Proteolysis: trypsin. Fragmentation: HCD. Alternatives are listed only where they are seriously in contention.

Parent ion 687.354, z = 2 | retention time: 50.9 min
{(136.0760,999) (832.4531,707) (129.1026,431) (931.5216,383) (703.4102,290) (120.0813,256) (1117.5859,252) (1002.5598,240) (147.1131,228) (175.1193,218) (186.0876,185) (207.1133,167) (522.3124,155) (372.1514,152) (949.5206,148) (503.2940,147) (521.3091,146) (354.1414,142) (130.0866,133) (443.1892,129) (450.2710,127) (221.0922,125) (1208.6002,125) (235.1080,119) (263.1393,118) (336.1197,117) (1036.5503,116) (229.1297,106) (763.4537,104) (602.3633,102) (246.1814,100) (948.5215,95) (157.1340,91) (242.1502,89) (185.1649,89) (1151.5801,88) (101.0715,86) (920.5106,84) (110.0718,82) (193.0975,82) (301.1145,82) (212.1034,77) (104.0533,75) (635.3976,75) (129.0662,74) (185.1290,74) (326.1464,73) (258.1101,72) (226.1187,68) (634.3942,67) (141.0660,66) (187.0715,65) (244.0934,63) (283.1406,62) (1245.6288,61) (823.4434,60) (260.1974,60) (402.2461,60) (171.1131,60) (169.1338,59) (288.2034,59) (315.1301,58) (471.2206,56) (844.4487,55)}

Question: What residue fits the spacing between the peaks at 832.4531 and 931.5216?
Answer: Difference 99.0685, in line with valine (V) (residue mass 99.0684).

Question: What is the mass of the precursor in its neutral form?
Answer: 1372.693 Da, which is the difference m/z − 1.00728 multiplied by 2.

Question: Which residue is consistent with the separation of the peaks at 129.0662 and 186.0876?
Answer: The gap amounts to 57.0214; the matching residue is glycine (G) at residue mass 57.0215.

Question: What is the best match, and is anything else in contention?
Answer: AGGADAVQ[Deamidated]TVTGGLR, 0.99

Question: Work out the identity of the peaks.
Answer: 101.0715 [a2] | 129.0662 [b2] | 175.1193 [y1] | 186.0876 [b3] | 244.0934 [internal-GAD] | 258.1101 [internal-ADA] | 288.2034 [y2] | 301.1145 [internal-GGAD] | 315.1301 [internal-GADA] | 354.1414 [b5-H2O] | 372.1514 [b5] | 402.2461 [y4] | 443.1892 [b6] | 503.2940 [y5] | 602.3633 [y6] | 703.4102 [y7] | 832.4531 [y8] | 931.5216 [y9] | 1002.5598 [y10] | 1117.5859 [y11]

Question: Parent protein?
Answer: EH domain-containing protein 4 (EHD4, Q9H223), residues 15 to 29.

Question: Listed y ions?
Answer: y1, y2, y4, y5, y6, y7, y8, y9, y10 and y11.

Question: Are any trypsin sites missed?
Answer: None.

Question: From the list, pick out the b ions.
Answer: b2, b3, b5 and b6.